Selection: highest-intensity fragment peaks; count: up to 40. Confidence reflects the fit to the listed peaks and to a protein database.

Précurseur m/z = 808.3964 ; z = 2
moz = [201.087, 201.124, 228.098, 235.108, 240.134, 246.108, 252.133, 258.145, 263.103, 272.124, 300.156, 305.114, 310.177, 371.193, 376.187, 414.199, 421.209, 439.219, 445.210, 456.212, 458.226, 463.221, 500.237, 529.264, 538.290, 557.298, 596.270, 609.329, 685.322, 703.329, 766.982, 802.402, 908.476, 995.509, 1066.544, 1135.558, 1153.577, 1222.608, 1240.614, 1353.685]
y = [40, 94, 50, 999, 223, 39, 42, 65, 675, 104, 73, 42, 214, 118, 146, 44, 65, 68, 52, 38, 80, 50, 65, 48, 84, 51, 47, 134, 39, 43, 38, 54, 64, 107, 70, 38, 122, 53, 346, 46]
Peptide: DFISSASVAEAVEKY - confident, 99%
Elemental formula: C72H110N16O26
Intensity explained: 87%
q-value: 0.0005
Protein match: Lipoyl synthase, mitochondrial (lias-1, Q21452)
Organism: Caenorhabditis elegans
Observed mass: 1614.778 Da
Specificity: one end was not made by the enzyme
Annotated peaks: {"235.11": "a2", "263.10": "b2", "1240.61": "y12", "240.13": "internal-EK-H2O", "310.18": "y2", "376.19": "b3", "609.33": "y5", "1153.58": "y11", "371.19": "internal-VAEA", "995.51": "y9", "272.12": "internal-AEA", "201.12": "internal-IS", "538.29": "y4", "300.16": "internal-VAE", "1066.54": "y10", "439.22": "y3", "421.21": "y3-H2O", "258.15": "internal-EK", "908.48": "y8", "1222.61": "y12-H2O", "445.21": "b4-H2O", "228.10": "internal-SSA-H2O", "463.22": "b4", "1353.69": "y13", "201.09": "internal-AE", "246.11": "internal-SSA", "1135.56": "y11-H2O"}

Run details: Source species: Caenorhabditis elegans. Recorded for this sample: strain: syp-4::ha(ie29); gfp::cosa-1(meIs8); genotype: HA-tagged SYP-4, GFP-tagged COSA-1; material: meiotic nuclei from germline; time: young adult (48 hours after L1); medium: peptone-enriched nematode growth medium with E. coli OP50; treatment: bait: anti-HA antibody (SYP-4::HA); extract: anti-HA immunoprecipitation, in-gel digestion. The enzyme used for digestion was chymotrypsin.